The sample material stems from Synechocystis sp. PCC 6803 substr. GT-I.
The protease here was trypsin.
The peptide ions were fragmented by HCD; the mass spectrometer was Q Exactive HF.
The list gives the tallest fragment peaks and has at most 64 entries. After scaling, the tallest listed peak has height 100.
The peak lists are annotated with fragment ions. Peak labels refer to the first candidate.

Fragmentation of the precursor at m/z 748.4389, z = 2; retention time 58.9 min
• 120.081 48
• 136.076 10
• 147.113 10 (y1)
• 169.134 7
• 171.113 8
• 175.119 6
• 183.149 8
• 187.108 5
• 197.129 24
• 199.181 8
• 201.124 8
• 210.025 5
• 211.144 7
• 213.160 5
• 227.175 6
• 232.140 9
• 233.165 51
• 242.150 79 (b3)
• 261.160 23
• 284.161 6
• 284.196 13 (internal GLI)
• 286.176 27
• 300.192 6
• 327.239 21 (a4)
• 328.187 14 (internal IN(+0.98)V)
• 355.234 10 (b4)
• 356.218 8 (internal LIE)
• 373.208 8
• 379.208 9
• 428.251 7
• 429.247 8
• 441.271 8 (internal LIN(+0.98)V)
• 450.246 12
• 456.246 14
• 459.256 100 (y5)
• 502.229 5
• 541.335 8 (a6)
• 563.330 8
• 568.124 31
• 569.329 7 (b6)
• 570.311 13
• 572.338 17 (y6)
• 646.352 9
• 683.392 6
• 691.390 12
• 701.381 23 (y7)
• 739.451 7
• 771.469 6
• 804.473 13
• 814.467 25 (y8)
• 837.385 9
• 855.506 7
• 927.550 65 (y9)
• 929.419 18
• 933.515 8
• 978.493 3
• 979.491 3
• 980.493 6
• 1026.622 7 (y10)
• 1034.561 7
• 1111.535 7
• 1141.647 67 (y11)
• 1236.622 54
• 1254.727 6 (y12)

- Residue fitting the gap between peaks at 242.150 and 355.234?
  Gap: 113.084 | Match: leucine or isoleucine (L/I) | Residue mass: 113.084

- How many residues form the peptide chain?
  Residues: 15.

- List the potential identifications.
  AGLIN(+0.98)VLIEIPAGSK - 99%

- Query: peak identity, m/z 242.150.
  It is b3 at m/z 242.150: the first 3 residues (AGL), charge 1+.

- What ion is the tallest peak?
  mz=459.256; ion=y5; description=the last 5 residues (PAGSK), charge 1+